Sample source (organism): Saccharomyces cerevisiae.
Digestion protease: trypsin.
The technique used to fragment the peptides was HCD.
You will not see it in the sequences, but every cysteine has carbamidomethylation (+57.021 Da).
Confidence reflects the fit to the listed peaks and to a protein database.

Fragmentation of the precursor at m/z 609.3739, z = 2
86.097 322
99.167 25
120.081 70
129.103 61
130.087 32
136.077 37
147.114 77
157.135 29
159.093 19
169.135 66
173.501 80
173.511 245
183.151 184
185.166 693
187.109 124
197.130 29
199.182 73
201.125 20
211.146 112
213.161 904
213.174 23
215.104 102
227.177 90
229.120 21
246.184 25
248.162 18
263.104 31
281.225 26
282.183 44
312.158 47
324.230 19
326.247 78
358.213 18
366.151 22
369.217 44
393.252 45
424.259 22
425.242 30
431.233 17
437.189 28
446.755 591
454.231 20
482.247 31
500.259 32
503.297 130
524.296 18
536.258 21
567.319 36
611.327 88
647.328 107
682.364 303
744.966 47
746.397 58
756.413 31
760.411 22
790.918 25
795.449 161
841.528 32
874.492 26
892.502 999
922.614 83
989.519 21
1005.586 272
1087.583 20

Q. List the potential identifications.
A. VILPIASMFVK
Conf.: 99%

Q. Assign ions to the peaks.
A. y8 (892.502), b2 (213.161), a2 (185.166), y8²⁺ (446.755), imm(L/I) (86.097), y6 (682.364), y9 (1005.586), internal-LP-CO (183.151), y7 (795.449), y9²⁺ (503.297), internal-LP (211.146), internal-PIASMF (647.328), internal-IL (227.177), y5 (611.327), b3 (326.247), y1 (147.114), internal-IL-CO (199.182), imm(F) (120.081), y1-H2O (129.103), y3 (393.252), internal-PIA (282.183), internal-PIAS (369.217), internal-PIASM (500.259), y1-NH3 (130.087), internal-ASMF (437.189), y8-H2O (874.492), y2 (246.184), internal-SMF (366.151), internal-ILP (324.230), y4 (524.296)

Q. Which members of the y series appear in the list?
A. y1, y2, y3, y4, y5, y6, y7, y8 and y9.

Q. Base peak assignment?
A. m/z 892.502 = y8; the last 8 residues (PIASMFVK), charge 1+.